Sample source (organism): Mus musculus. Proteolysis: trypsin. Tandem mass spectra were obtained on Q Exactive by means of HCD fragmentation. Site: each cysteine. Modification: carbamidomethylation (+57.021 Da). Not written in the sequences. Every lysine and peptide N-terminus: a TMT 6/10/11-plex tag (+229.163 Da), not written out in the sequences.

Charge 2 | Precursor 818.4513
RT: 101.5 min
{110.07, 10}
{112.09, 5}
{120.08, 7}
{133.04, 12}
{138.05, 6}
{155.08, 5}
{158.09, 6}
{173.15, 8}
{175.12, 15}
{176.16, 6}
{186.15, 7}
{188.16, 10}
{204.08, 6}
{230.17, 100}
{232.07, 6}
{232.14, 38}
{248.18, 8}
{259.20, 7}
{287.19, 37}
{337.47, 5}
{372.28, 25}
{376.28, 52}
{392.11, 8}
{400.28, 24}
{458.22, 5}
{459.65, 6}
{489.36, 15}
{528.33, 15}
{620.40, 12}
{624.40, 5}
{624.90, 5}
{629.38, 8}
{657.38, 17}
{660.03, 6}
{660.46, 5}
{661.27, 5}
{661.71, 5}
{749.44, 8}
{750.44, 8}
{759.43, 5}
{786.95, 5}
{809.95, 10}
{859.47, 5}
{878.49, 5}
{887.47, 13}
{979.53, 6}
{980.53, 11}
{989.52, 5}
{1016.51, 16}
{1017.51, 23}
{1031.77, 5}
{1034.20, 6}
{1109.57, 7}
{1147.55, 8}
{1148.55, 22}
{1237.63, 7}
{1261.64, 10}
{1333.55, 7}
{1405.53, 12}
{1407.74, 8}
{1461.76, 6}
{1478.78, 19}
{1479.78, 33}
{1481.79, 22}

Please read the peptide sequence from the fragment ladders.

Precursor neutral mass is 1634.888 Da (m/z 818.4513, charge state 2+).

Reading from the C-terminal end, the y series starts at water plus a proton (19.018):
y1 376.28: +357.26 = K(+229.16)
y2 489.36: +113.08 = L/I
y3 620.40: +131.04 = M
y4 749.44: +129.04 = E
y5 878.49: +129.05 = E
y6 979.53: +101.04 = T
MH+ exceeds the last y ion by 656.37, corresponding to a gap of unknown composition

The b series is read from the N-terminus and starts from a proton (1.007):
b1 287.19: +286.18 = G with the terminal +229.16
b2 400.28: +113.09 = L/I
b3 528.33: +128.05 = Q
b4 657.38: +129.05 = E
b6 887.47: +230.09 = possibly E + T, or M + V (order not shown)
b7 1016.51: +129.04 = E
b8 1147.55: +131.04 = M
Remainder from the last b ion to MH+ minus water: 470.33 = possibly K(+229.16) + L/I (order not shown)

We match the spectrum to GIQETEEMLK, calculated mass 1634.896 Da. Note that the steps do not separate L from I.

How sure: 99%
Peak identities: whole tag at 230.17; y(1) at 376.28; b(1) at 287.19; a(2) at 372.28; b(2) at 400.28; b(4) at 657.38; b(7) at 1016.51; b(3) at 528.33; y(2) at 489.36; b(6) at 887.47; y(3) at 620.40; a(4) at 629.38; b(8) at 1147.55; y(4) at 749.44; a(1) at 259.20; y(6) at 979.53; a(6) at 859.47; y(5) at 878.49